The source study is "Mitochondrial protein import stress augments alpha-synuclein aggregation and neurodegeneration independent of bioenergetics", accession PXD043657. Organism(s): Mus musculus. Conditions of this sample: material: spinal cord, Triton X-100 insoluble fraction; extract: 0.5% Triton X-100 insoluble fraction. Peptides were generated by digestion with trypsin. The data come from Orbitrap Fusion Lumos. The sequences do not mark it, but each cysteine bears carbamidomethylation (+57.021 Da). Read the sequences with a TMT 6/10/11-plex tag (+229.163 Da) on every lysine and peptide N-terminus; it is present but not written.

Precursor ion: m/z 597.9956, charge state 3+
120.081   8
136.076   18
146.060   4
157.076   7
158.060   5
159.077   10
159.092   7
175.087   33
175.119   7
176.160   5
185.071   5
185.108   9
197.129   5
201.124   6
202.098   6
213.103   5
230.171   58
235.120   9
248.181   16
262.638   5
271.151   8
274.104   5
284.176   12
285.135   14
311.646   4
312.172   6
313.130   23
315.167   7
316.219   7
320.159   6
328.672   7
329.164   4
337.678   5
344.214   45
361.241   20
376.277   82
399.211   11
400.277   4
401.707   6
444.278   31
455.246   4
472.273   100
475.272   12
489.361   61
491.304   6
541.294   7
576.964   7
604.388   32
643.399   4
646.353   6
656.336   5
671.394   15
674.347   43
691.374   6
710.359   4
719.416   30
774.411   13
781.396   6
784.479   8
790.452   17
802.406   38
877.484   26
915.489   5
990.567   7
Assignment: NQW(ox)QLSADDLK (90%)
Chemical formula: C73[13C]8H128N18[15N]2O25; Precursor error: +4.5 ppm; Explained intensity: 64%; Backbone bonds with an ion: 10 of 10; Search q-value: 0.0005; Source protein: 2',3'-cyclic-nucleotide 3'-phosphodiesterase (Cnp, P16330); Location: 164-174; Protein's organism: Mus musculus; Measured neutral mass: 1790.965 Da; Order not shown by the fragments: none
Fragment ions: b2 at 472.273, y1 at 376.277, y2 at 489.361, whole tag at 230.171, b1 at 344.214, b3 at 674.347, b4 at 802.406, y3 at 604.388, a2 at 444.278, y4 at 719.416, y6 at 877.484, y5 at 790.452, a4 at 774.411, int(SA) at 159.077, y7 at 990.567, imm(W) at 159.092, a1 at 316.219, a3 at 646.353, int(LS) at 201.124, b3-H2O at 656.336, b5 at 915.489, int(SAD) at 274.104, b2-NH3 at 455.246